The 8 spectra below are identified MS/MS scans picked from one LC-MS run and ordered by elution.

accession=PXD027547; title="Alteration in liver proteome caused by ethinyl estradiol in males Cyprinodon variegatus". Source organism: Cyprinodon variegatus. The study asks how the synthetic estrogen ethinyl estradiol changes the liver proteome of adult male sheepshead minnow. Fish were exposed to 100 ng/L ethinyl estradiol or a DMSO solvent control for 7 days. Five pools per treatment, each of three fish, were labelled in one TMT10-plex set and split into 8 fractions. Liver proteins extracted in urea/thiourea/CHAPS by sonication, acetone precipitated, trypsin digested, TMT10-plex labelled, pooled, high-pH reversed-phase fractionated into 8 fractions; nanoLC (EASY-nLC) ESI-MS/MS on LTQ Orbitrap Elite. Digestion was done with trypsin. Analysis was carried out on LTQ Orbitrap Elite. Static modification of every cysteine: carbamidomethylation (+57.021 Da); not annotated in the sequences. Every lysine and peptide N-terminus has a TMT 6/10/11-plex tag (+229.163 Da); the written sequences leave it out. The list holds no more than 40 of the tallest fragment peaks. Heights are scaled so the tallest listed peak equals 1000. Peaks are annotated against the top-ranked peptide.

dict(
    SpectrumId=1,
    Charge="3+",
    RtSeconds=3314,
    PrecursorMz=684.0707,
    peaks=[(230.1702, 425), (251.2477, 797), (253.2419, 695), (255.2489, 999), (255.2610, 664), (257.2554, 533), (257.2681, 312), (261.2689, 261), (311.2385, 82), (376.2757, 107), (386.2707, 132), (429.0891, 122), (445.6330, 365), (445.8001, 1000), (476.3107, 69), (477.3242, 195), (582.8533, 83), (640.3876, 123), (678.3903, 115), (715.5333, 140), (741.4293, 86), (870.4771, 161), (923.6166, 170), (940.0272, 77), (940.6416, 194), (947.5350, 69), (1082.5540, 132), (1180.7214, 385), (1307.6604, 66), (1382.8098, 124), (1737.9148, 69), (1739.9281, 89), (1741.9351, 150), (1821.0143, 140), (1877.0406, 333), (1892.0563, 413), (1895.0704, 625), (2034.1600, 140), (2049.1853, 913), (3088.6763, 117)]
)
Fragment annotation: 376.2757: y1 +K | 477.3242: y2 +T | 640.3876: y3 +Y | 741.4293: y4 +T | 870.4771: y5 +E | 1082.5540: y7 +PD | 1307.6604: y9 +PQ | 386.2707: b1 +R | 1180.7214: b6 | 476.3107: b4-NH3²⁺ | 715.5333: a2 | 678.3903: precursor-NH3³⁺ | 230.1702: whole tag
Suggested sequence: RKPQPDETYTK (prob. 0.90)
Error: +3.7 ppm
Matched intensity: 18%
Bond coverage: 8 of 10
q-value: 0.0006
Protein match: Glutathione S-transferase (A0A3Q2GP25)
Order not shown by the fragments: P3-Q4, P5-D6

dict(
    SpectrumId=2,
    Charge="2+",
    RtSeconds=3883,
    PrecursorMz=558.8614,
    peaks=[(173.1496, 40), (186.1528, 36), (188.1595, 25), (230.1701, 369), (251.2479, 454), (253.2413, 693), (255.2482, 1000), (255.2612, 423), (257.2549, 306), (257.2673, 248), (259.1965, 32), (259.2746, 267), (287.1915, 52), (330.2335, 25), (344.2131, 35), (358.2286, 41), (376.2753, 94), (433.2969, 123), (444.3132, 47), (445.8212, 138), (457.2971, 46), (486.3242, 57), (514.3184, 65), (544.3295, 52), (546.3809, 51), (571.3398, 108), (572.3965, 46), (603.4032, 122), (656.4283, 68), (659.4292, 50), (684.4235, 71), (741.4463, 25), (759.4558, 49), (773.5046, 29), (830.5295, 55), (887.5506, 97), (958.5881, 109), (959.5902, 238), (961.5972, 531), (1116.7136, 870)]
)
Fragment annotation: 376.2753: y1 +K | 433.2969: y2 +G | 546.3809: y3 +L | 773.5046: y5 +LN | 830.5295: y6 +G | 287.1915: b1 +G | 344.2131: b2 +G | 457.2971: b3 +L | 571.3398: b4 +N | 684.4235: b5 +L | 741.4463: b6 +G | 259.1965: a1 | 656.4283: a5 | 1116.7136: precursor | 230.1701: whole tag
Suggested sequence: GGLNLGK (prob. 0.90)
Error: +1.3 ppm
Matched intensity: 28%
Bond coverage: 6 of 6
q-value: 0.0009
Protein match: Myozenin 3a (A0A3Q2E2V3)
Order not shown by the fragments: none

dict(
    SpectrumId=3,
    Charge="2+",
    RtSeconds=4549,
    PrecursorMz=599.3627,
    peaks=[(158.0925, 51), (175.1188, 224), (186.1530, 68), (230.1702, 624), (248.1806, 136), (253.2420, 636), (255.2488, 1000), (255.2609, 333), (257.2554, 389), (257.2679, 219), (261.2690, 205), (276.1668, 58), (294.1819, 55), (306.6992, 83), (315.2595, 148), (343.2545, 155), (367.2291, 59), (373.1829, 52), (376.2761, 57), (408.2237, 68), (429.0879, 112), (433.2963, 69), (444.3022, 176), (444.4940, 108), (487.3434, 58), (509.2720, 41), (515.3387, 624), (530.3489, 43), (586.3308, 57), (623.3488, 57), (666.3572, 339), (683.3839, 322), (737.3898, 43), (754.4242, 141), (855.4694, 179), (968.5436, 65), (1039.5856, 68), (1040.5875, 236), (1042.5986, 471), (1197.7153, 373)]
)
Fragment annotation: 175.1188: y1 +R | 276.1668: y2 +T | 586.3308: y5 +PVN | 683.3839: y6 +P | 754.4242: y7 +A | 855.4694: y8 +T | 343.2545: b1 +L | 444.3022: b2 +T | 515.3387: b3 +A | 158.0925: y1-NH3 | 373.1829: y3-NH3 | 666.3572: y6-NH3 | 737.3898: y7-NH3 | 315.2595: a1 | 487.3434: a3 | 1197.7153: precursor | 294.1819: PPV internal | 408.2237: PPVN internal | 509.2720: PPVNT internal | 230.1702: whole tag
Suggested sequence: LTAPPVNTR (prob. 0.99)
Error: +2.4 ppm
Matched intensity: 46%
Bond coverage: 6 of 8
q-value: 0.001
Protein match: Stalled ribosome sensor GCN1-like HEAT repeats region domain-containing protein (A0A3Q2CXH6)
Order not shown by the fragments: P5-N7

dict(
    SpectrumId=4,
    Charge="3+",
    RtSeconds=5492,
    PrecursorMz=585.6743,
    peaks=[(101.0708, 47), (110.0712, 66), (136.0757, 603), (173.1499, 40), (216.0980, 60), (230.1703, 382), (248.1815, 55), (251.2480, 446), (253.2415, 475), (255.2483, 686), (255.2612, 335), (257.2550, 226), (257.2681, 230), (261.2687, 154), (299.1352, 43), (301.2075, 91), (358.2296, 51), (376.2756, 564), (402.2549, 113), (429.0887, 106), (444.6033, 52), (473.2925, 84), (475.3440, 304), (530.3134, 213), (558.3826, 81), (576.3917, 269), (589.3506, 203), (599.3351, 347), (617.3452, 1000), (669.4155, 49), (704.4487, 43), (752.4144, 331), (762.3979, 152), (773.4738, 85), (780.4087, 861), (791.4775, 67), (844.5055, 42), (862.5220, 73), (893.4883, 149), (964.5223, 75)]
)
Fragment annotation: 376.2756: y1 +K | 475.3440: y2 +V | 576.3917: y3 +T | 704.4487: y4 +Q | 791.4775: y5 +S | 862.5220: y6 +A | 301.2075: b1 +A | 402.2549: b2 +T | 473.2925: b3 +A | 530.3134: b4 +G | 617.3452: b5 +S | 780.4087: b6 +Y | 893.4883: b7 +I | 964.5223: b8 +A | 558.3826: y3-H2O | 773.4738: y5-H2O | 844.5055: y6-H2O | 599.3351: b5-H2O | 762.3979: b6-H2O | 589.3506: a5 | 752.4144: a6 | 216.0980: SQ internal | 101.0708: Q immonium | 136.0757: Y immonium | 230.1703: whole tag
Suggested sequence: ATAGSYIASQTVK (prob. 0.99)
Error: +1.8 ppm
Matched intensity: 67%
Bond coverage: 12 of 12
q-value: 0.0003
Protein match: Proteasome subunit beta type-5 (A0A3Q2DTE9)
Order not shown by the fragments: none

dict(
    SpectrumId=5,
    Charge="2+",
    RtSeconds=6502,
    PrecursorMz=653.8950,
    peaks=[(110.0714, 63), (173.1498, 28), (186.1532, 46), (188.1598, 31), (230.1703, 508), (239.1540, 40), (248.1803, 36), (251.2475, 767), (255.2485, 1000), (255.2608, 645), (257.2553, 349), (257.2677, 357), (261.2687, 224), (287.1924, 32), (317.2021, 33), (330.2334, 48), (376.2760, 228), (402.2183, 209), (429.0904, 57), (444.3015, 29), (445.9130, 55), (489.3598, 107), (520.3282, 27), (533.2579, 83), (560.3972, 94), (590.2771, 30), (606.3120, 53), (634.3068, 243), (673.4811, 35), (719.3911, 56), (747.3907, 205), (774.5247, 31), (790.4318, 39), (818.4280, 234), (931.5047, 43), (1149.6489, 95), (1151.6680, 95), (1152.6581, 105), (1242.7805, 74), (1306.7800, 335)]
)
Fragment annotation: 376.2760: y1 +K | 489.3598: y2 +I | 560.3972: y3 +A | 673.4811: y4 +L | 774.5247: y5 +T | 287.1924: b1 +G | 402.2183: b2 +D | 533.2579: b3 +M | 634.3068: b4 +T | 747.3907: b5 +L | 818.4280: b6 +A | 931.5047: b7 +I | 606.3120: a4 | 719.3911: a5 | 790.4318: a6 | 1306.7800: precursor | 230.1703: whole tag
Suggested sequence: GDMTLAIK (prob. 0.99)
Error: +1.7 ppm
Matched intensity: 37%
Bond coverage: 7 of 7
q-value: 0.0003
Order not shown by the fragments: none

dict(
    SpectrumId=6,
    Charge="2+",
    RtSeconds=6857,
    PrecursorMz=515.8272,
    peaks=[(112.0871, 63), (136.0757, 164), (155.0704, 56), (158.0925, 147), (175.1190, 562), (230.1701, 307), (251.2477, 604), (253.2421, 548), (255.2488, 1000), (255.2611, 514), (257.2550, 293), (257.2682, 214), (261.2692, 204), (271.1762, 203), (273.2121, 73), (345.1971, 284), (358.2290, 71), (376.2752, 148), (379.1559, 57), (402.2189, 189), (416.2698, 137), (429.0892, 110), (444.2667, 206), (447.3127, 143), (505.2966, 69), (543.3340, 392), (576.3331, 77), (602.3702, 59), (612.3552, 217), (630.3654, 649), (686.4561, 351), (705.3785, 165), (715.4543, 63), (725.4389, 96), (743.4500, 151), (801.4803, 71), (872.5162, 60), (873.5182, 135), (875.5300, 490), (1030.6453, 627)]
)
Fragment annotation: 175.1190: y1 +R | 686.4561: y6 | 345.1971: b1 +D | 444.2667: b2 +V | 543.3340: b3 +V | 630.3654: b4 +S | 743.4500: b5 +L | 158.0925: y1-NH3 | 271.1762: y2-NH3 | 612.3552: b4-H2O | 725.4389: b5-H2O | 416.2698: a2 | 602.3702: a4 | 715.4543: a5 | 1030.6453: precursor | 112.0871: R-NH3 immonium | 230.1701: whole tag
Suggested sequence: DVVSLLR (prob. 0.99)
Error: +1.3 ppm
Matched intensity: 45%
Bond coverage: 6 of 6
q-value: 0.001
Order not shown by the fragments: none

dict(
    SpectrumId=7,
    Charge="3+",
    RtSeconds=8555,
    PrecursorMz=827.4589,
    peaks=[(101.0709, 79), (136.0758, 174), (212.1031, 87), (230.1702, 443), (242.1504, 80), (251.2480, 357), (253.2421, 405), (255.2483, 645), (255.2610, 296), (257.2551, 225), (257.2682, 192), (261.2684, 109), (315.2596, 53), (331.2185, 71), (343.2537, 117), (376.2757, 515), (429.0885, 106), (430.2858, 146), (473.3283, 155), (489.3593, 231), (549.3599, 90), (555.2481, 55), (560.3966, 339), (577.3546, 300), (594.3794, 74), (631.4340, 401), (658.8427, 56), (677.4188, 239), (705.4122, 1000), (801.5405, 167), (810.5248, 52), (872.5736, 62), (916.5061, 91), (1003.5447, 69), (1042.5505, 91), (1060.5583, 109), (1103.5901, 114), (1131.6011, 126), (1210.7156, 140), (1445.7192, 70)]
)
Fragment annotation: 376.2757: y1 +K | 489.3593: y2 +I | 560.3966: y3 +A | 631.4340: y4 +A | 801.5405: y6 +GL | 872.5736: y7 +A | 343.2537: b1 +I | 430.2858: b2 +S | 577.3546: b3 +F | 705.4122: b4 +Q | 916.5061: b6 +PN | 1003.5447: b7 +S | 1060.5583: b8 +G | 1131.6011: b9 +A | 1445.7192: b12 +QGE | 1042.5505: b8-H2O | 315.2596: a1 | 549.3599: a3 | 677.4188: a4 | 212.1031: PN internal | 242.1504: AGL internal | 555.2481: PNSGAQ internal | 101.0709: Q immonium | 136.0758: Y immonium | 230.1702: whole tag
Suggested sequence: ISFQPNSGAQGEYAGLAAIK (prob. 0.99)
Error: +2.9 ppm
Matched intensity: 63%
Bond coverage: 15 of 19
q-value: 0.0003
Order not shown by the fragments: P5-N6, Q10-E12, G15-L16

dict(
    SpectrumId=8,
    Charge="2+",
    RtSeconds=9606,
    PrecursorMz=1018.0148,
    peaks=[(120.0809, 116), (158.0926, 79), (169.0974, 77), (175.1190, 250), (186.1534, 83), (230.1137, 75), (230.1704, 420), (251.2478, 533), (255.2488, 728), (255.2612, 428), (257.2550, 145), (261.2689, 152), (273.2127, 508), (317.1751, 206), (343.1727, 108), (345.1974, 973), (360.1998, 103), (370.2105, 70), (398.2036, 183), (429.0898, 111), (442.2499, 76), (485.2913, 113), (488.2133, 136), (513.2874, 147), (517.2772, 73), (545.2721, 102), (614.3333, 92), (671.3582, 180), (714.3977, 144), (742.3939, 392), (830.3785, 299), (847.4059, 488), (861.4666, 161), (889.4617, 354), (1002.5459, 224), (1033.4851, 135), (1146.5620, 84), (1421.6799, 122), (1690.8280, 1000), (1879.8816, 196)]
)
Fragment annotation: 175.1190: y1 +R | 360.1998: y3 +NA | 847.4059: y8 | 1033.4851: y9 +W | 1146.5620: y10 +L | 1690.8280: y16 | 345.1974: b1 +D | 442.2499: b2 +P | 513.2874: b3 +A | 614.3333: b4 +T | 671.3582: b5 +G | 742.3939: b6 +A | 889.4617: b7 +F | 1002.5459: b8 +L | 158.0926: y1-NH3 | 343.1727: y3-NH3 | 830.3785: y8-NH3 | 485.2913: a3 | 714.3977: a6 | 861.4666: a7 | 169.0974: PA internal | 230.1137: ATG internal | 398.2036: PATGA internal | 488.2133: PGFGE internal | 545.2721: PATGAF internal | 120.0809: F immonium | 230.1704: whole tag
Suggested sequence: DPATGAFLWPGFGENAR (prob. 0.99)
Error: -0.6 ppm
Matched intensity: 66%
Bond coverage: 11 of 16
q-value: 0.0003
Protein match: phosphoenolpyruvate carboxykinase (GTP) (A0A3Q2FEZ2)
Order not shown by the fragments: P10-E14, N15-A16